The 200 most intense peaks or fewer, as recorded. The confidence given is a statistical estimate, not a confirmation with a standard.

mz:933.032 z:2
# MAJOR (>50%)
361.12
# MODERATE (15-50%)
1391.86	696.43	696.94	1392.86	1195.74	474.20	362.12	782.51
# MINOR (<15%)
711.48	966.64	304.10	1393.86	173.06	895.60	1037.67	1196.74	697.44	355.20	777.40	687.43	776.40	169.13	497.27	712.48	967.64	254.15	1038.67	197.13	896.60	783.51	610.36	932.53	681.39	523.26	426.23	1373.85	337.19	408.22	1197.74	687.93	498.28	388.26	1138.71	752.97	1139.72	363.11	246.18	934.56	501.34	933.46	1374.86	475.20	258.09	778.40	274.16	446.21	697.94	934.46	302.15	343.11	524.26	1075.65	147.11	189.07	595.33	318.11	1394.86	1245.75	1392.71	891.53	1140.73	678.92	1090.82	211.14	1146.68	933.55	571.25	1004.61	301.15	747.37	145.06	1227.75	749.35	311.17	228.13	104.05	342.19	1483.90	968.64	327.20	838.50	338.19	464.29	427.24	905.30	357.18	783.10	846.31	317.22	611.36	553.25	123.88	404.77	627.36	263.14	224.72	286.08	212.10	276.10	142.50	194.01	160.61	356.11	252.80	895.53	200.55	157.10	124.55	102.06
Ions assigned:
147.11,y1 +K
246.18,y2 +V
317.22,y3 +A
388.26,y4 +A
501.34,y5 +I
711.48,y7 +PI
782.51,y8 +A
895.60,y9 +I
966.64,y10 +A
1037.67,y11 +A
1138.71,y12 +T
1195.74,y13 +G
1391.86,y15 +PV
696.43,y15²⁺
752.97,y16²⁺ +L
173.06,b1 +[Carbamyl]-E
304.10,b2 +M
361.12,b3 +G
474.20,b4 +L
571.25,b5 +P
1373.85,y15-H2O
687.43,y15-H2O²⁺
838.50,y18-NH3²⁺
286.08,b2-H2O
343.11,b3-H2O
553.25,b5-H2O
145.06,a1
276.10,a2
446.21,a4
157.10,internal VG
169.13,internal PV-CO
189.07,internal MG
197.13,internal PV
211.14,internal LP
254.15,internal PVG
301.15,internal GTAA
302.15,internal MGL
327.20,internal AAIA
355.20,internal PVGT
426.23,internal PVGTA
497.27,internal PVGTAA
102.06,E immonium
104.05,M immonium
362.12,b3 isotope
427.24,internal PVGTA isotope
475.20,b4 isotope
498.28,internal PVGTAA isotope
687.93,y15-H2O²⁺ isotope
696.94,y15²⁺ isotope
697.44,y15²⁺ 2nd isotope
697.94,y15²⁺ 3rd isotope
712.48,y7 isotope
783.51,y8 isotope
896.60,y9 isotope
967.64,y10 isotope
968.64,y10 2nd isotope
1038.67,y11 isotope
1139.72,y12 isotope
1196.74,y13 isotope
1374.86,y15-H2O isotope
1392.86,y15 isotope
1393.86,y15 2nd isotope
1394.86,y15 3rd isotope
Ranked matches:
  [Carbamyl]-EMGLPVGTAAIAPIIAAVK, 99%
Formula: C84H145N21O24S | Calculated monoisotopic mass: 1864.0492 Da | From protein: Zinc phosphodiesterase ELAC protein 2 (ELAC2, Q9BQ52) | Protein positions: 261-279 | Organism: Homo sapiens

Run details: The sample comes from Homo sapiens. Sample details: material: cells; strain: 143B.TK- and its rho0 derivative (mixed); method: SILAC labelling, Q Exactive; silac mix: rho0 cells versus parental 143B.TK- cells. The sample was digested using trypsin. Fragmentation method: HCD.